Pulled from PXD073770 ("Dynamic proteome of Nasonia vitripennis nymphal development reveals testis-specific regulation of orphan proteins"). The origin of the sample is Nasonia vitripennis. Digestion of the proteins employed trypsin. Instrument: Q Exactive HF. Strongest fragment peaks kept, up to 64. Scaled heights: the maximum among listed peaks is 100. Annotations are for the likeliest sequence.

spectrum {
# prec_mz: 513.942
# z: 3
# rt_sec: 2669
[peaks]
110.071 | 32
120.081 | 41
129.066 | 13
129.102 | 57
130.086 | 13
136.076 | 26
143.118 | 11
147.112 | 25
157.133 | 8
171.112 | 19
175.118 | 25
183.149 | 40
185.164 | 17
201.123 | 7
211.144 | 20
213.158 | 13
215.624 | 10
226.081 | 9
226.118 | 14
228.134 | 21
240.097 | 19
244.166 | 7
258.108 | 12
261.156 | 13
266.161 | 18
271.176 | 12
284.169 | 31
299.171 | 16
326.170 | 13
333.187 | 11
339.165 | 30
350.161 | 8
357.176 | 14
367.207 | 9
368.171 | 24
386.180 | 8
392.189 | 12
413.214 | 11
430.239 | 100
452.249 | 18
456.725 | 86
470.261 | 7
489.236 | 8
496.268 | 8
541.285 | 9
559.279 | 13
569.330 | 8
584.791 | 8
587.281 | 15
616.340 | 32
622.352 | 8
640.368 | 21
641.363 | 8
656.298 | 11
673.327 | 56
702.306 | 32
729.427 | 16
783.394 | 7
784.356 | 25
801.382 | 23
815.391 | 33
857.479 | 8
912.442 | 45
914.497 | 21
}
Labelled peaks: 175.118 y1, 333.187 y3, 430.239 y4, 215.624 y4^2+, 559.279 y5, 673.327 y6, 801.382 y7, 258.108 b2, 357.176 b3, 470.261 b4, 569.330 b5, 640.368 b6, 413.214 y4-NH3, 656.298 y6-NH3, 784.356 y7-NH3, 392.189 y7-H2O^2+, 240.097 b2-H2O, 339.165 b3-H2O, 452.249 b4-H2O, 622.352 b6-H2O
Hits:
* EQVLVAVQNEPSAR | 0.99
Chemical formula: C65H110N20O23 | Calculated monoisotopic mass: 1538.8053 Da | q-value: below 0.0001 | From protein: TOG domain-containing protein (100114314, A0A7M7G908) | Residues: 88-101 | Measured neutral mass: 1538.804 Da | Order not fixed by the main ion series: E1-Q2, S12-A13
Apparently also in the isolation window: LGGAIAEQLR/2 at m/z 514.30, with 171.112 b2, 228.134 b3, 299.171 b4, 616.340 y5, 729.427 y6, 857.479 y8